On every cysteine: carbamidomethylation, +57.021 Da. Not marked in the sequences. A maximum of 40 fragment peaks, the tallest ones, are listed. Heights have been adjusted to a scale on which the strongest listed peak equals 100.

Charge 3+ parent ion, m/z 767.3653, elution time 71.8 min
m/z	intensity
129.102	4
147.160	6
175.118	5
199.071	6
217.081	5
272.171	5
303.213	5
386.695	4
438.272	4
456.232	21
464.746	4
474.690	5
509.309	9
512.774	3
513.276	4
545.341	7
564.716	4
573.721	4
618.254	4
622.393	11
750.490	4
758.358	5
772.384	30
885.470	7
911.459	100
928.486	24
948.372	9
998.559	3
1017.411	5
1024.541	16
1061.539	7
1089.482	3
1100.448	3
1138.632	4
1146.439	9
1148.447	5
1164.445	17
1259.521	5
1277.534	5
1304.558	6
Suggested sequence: none found
Observed mass: 2299.074 Da

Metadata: The sample under study is from Homo sapiens. Sample conditions: material: recombinant DNMT3A1 (1-427) in complex with H3Kc36me2 nucleosomes; treatment: EDC/sulfo-NHS cross-linking; extract: gel bands above DNMT3A1 1-427, tryptic digest. The proteins underwent trypsin digestion. Instrument for these spectra: Orbitrap Fusion Lumos.